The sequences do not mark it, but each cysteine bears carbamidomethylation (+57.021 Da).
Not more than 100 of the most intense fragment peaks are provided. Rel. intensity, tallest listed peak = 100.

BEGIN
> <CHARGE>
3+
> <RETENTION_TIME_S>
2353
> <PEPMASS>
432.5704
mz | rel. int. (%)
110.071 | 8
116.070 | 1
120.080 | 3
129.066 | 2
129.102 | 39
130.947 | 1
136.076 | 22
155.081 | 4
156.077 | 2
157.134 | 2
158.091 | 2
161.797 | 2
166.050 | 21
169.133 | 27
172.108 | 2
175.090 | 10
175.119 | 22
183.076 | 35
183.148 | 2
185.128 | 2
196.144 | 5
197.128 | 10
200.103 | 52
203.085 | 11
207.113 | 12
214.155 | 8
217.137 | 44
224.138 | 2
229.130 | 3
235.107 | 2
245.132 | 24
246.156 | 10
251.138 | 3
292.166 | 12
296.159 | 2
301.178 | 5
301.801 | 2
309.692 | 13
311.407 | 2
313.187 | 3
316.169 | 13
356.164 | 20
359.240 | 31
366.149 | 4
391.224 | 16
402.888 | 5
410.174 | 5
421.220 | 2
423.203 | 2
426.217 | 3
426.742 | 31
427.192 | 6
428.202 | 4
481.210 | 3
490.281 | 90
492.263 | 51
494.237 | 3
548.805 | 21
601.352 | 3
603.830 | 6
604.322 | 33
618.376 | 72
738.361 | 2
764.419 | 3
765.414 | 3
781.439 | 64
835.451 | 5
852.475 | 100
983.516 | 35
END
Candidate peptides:
#1 AQIMAYKMLAR 0.99
Modifications: none | Monoisotopic mass: 1294.6890 Da | Precursor mass error: +0.3 ppm | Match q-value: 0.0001 | Protein: SWI/SNF-related matrix-associated actin-dependent regulator of chromatin subfamily A member 4 (SMARCA4, P51532) | Position in protein: 182-192 | Organism: Homo sapiens | Measured neutral mass: 1294.689 Da | Stretches of unproven order: A1-Q2
Explained peaks:
- 136.076: immonium Y
- 157.134: internal LA-CO
- 158.091: y1-NH3+
- 172.108: a2+
- 175.090: internal MA-CO
- 175.119: y1+
- 183.076: b2-NH3+
- 185.128: internal LA
- 200.103: b2+
- 203.085: internal MA
- 207.113: internal AY-CO
- 217.137: internal IM-CO
- 229.130: y2-NH3+
- 235.107: internal AY
- 245.132: internal IM
- 246.156: y2+
- 292.166: internal YK
- 296.159: b3-NH3+
- 301.178: y5-NH3++
- 309.692: y5++
- 313.187: b3+
- 316.169: internal IMA
- 359.240: y3+
- 366.149: internal MAY
- 391.224: y6++
- 423.203: internal YKM
- 426.217: b4-H2O+
- 426.742: y7++
- 490.281: y4+
- 492.263: y8++
- 548.805: y9++
- 601.352: y5-NH3+
- 604.322: y10-NH3++
- 618.376: y5+
- 764.419: y6-NH3+
- 781.439: y6+
- 835.451: y7-NH3+
- 852.475: y7+
- 983.516: y8+

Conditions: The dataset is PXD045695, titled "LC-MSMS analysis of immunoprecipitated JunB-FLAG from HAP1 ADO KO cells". The sample analysed here came from Homo sapiens. The sample: strain: HAP1; material: cells; genotype: ADO knockout, transfected with JUNB-FLAG plasmid; health: chronic myelogenous leukemia derived cell line; treatment: non-targeting control siRNA; dose: 25 nM siRNA; medium: IMDM; extract: JUNB-FLAG immunoprecipitation (Flag-Trap), Arg-C digest. Acquired on Orbitrap Eclipse with HCD.